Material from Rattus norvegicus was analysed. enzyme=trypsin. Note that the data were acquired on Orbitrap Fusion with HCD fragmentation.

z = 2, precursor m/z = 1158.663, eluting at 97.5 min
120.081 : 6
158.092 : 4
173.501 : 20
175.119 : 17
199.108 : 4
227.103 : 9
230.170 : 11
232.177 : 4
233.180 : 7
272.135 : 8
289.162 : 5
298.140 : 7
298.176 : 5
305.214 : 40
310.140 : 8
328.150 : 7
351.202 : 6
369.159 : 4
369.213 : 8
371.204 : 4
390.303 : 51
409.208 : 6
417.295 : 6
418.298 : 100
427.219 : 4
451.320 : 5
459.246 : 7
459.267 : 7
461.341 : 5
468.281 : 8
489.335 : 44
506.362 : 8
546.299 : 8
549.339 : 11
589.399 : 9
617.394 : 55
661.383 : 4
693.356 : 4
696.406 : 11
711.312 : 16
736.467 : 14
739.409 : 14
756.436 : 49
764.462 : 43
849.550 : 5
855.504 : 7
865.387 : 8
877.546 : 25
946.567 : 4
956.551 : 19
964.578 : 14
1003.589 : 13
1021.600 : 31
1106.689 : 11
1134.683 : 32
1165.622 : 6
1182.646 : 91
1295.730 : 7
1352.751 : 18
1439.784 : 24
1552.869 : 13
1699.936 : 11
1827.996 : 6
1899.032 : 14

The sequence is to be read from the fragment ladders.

The 2+ precursor ion, m/z 1158.663, has neutral mass 2315.311 Da.

y ladder from the C-terminus, baseline water + proton = 19.018:
y1 175.119: +156.101 = R
y2 289.162: +114.043 = N
y4 459.267: +170.105 = a gap, perhaps A + V, or G + L/I
y5 546.299: +87.032 = S
y7 756.436: +210.137 = a gap, perhaps L/I + P
y8 855.504: +99.068 = V
y9 956.551: +101.047 = T
y11 1182.646: +226.095 = a gap, perhaps E + P
y12 1295.730: +113.084 = L/I
y13 1352.751: +57.021 = G
y14 1439.784: +87.033 = S
y15 1552.869: +113.085 = L/I
y16 1699.936: +147.067 = F
y17 1827.996: +128.060 = Q
y18 1899.032: +71.036 = A
Gap between the last y ion and the whole peptide (MH+): 417.29 = L/I with the terminal +304.21

b series, reading in from the N-terminus, initial value a proton (1.007):
b1 418.298: +417.291 = L/I with the terminal +304.21
b2 489.335: +71.037 = A
b3 617.394: +128.059 = Q
b4 764.462: +147.068 = F
b5 877.546: +113.084 = L/I
b6 964.578: +87.032 = S
b7 1021.600: +57.022 = G
b8 1134.683: +113.083 = L/I

That gives [TMTpro]-LAQFLSGL<226.095>TV<210.137>S<170.105>NR; these steps do not settle the rest. L = Leu or Ile.

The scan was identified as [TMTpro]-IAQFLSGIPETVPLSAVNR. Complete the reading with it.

PE weighs 226.095, for the gap of 226.095.
PL weighs 210.137, for the gap of 210.137.
AV weighs 170.106, for the gap of 170.105.
Peptide mass: 2315.317 Da (calculated).

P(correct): 0.99
Fragment annotation:
120.081  imm. F
158.092  y_1-NH3
175.119  y_1
199.108  internal-PE-CO
227.103  internal-PE
272.135  y_2-NH3
289.162  y_2
298.176  internal-TVP
305.214  cleaved tag
310.140  internal-PET-H2O
328.150  internal-PET
369.213  internal-PLSA
371.204  y_3-NH3
390.303  a_1
418.298  b_1
427.219  internal-PETV
459.267  y_4
461.341  a_2
468.281  internal-PLSAV
489.335  b_2
546.299  y_5
589.399  a_3
617.394  b_3
736.467  a_4
739.409  y_7-NH3
756.436  y_7
764.462  b_4
849.550  a_5
855.504  y_8
877.546  b_5
946.567  b_6-H2O
956.551  y_9
964.578  b_6
1003.589  b_7-H2O
1021.600  b_7
1106.689  a_8
1134.683  b_8
1165.622  y_11-NH3
1182.646  y_11
1295.730  y_12
1352.751  y_13
1439.784  y_14
1552.869  y_15
1699.936  y_16
1827.996  y_17
1899.032  y_18